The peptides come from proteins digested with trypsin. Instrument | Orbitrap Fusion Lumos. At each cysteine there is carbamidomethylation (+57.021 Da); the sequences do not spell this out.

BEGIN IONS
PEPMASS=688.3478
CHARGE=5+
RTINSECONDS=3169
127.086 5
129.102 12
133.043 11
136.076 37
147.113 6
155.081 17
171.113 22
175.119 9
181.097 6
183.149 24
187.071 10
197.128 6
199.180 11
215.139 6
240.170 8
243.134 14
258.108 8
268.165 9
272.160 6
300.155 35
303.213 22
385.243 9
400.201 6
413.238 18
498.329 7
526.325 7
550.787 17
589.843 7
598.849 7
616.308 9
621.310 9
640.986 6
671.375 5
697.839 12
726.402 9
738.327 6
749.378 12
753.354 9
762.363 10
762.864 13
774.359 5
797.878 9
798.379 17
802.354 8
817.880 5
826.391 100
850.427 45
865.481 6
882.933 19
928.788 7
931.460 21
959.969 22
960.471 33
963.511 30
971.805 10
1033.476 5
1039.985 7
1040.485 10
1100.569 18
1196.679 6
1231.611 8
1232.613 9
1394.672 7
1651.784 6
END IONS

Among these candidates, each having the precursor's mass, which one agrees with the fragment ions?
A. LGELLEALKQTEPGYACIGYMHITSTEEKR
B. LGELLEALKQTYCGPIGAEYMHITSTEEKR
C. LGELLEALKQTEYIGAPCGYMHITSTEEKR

B, sequence LGELLEALKQTYCGPIGAEYMHITSTEEKR.

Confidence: 99%
Annotation:
826.391: y_14 2+
850.427: y_7
136.076: imm(Y)
300.155: b_3
960.471: y_17 2+ 13C
963.511: y_8
959.969: y_17 2+
303.213: y_2
171.113: b_2
931.460: y_16 2+
882.933: y_15 2+
1100.569: y_9
413.238: b_4
155.081: GP internal
550.787: y_9 2+
243.134: EL internal
762.864: y_12 2+ 13C
697.839: y_11 2+
749.378: y_6
133.043: imm(C(cam))
1040.485: y_18 2+ 13C
762.363: y_12 2+
187.071: GE internal
621.310: y_16 3+
175.119: y_1
726.402: b_7
616.308: y_10 2+
1232.613: y_10 13C
797.878: y_13 2+
385.243: a_4
753.354: y_12-H2O 2+
268.165: GPI internal
258.108: GAE internal
1231.611: y_10
498.329: a_5
526.325: b_5
1394.672: y_11
598.849: b_11 2+
1039.985: y_18 2+
589.843: b_11-H2O 2+
215.139: IT internal
1651.784: y_14
197.128: IT-H2O internal
272.160: a_3
1196.679: b_11
817.880: y_14-NH3 2+
127.086: GP-CO internal
671.375: b_12-H2O 2+